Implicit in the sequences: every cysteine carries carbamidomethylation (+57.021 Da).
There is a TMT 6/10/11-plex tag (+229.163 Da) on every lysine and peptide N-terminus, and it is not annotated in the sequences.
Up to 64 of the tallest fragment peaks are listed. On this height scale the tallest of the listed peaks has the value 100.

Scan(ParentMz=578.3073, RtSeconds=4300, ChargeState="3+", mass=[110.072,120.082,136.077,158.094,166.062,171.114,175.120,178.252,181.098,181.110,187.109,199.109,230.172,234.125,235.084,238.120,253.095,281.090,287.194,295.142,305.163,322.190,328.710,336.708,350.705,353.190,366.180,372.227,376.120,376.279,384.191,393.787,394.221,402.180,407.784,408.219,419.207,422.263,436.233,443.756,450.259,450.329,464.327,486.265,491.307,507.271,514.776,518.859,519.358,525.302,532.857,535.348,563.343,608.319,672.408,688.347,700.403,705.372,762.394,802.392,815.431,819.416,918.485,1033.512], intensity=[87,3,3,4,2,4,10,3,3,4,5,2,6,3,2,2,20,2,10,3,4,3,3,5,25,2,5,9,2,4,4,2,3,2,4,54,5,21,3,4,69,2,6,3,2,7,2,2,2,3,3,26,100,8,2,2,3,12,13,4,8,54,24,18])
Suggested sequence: GYIHDVGGPTANFR, 0.99
PTMs: only the fixed ones
Elemental formula: C75[13C]4H118N21[15N]O22
Error: +6.1 ppm
Intensity explained: 88%
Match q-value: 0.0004
Taxon: Desulfitobacterium hafniense
Measured neutral mass: 1731.900 Da
Ion assignments: 110.072 = H immonium, 120.082 = F immonium, 136.077 = Y immonium, 158.094 = y1-NH3, 171.114 = internal PT-CO, 175.120 = y1, 181.098 = internal PT-H2O, 199.109 = internal PT, 230.172 = tag ion, 253.095 = internal HD, 287.194 = b1, 305.163 = y2-NH3, 322.190 = y2, 350.705 = b4²⁺, 353.190 = y6²⁺, 366.180 = internal IHD, 384.191 = internal PTAN, 408.219 = b5²⁺, 419.207 = y3-NH3, 422.263 = a2, 436.233 = y3, 450.259 = b2, 486.265 = b7²⁺, 507.271 = y4, 514.776 = b8²⁺, 535.348 = a3, 563.343 = b3, 608.319 = y5, 672.408 = a4, 688.347 = y6-NH3, 700.403 = b4, 705.372 = y6, 762.394 = y7, 802.392 = y8-NH3, 815.431 = b5, 819.416 = y8, 918.485 = y9, 1033.512 = y10

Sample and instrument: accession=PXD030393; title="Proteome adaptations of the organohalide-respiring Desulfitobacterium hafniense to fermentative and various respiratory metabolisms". The biological source of the sample is Desulfitobacterium hafniense DCB-2. Conditions of this sample: strain: DCB-2; material: cells; extract: OFF-Gel peptide fraction; fraction: 09. Protease: trypsin. Fragmentation was carried out by HCD, with Orbitrap Fusion Lumos as the instrument.